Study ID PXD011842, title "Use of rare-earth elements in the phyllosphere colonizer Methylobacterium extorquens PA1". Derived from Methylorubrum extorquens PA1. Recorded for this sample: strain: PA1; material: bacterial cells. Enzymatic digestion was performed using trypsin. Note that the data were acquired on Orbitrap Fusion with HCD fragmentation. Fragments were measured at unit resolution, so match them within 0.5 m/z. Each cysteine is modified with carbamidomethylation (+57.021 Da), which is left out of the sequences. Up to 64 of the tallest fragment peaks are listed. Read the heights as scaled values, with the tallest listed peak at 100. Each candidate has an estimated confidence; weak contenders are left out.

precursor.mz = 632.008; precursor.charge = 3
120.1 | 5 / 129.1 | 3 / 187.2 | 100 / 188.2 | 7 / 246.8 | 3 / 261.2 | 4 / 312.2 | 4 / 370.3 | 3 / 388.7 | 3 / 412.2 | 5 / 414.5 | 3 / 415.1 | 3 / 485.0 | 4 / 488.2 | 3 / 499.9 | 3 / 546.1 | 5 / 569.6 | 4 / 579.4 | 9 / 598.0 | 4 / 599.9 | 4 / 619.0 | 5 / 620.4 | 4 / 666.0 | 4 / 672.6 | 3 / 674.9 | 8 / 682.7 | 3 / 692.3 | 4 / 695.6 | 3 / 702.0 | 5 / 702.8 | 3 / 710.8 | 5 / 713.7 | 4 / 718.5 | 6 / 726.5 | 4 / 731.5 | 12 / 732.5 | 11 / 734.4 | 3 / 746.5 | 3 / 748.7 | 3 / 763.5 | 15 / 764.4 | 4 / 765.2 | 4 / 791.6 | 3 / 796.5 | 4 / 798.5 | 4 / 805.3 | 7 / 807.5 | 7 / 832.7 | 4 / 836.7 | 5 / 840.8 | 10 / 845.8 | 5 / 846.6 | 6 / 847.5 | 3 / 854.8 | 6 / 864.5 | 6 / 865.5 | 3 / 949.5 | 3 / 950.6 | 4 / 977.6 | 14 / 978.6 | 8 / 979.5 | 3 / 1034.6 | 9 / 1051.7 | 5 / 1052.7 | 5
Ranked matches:
1) RYSGDLATLGKGELFVPA	0.99
Calculated mass: 1892.9996 Da | Bonds covered: 8 of 17 | Protein match: Formylmethanofuran dehydrogenase subunit C (Mext_1824, A0ABF7PFK3) | Position in protein: 248-265 | Order not fixed by the main ion series: R1-D5, L6-A7, K11-E13, F15-V16, P17-A18
Peak annotations: [(187.2, "y(2) +PA"), (579.4, "b(5)"), (763.5, "b(7) +LA"), (864.5, "b(8) +T"), (977.6, "b(9) +L"), (1034.6, "b(10) +G"), (674.9, "b(13)(2+) +KGE"), (731.5, "b(14)(2+) +L"), (120.1, "imm. F"), (764.4, "b(7) M+1"), (865.5, "b(8) M+1"), (978.6, "b(9) M+1")]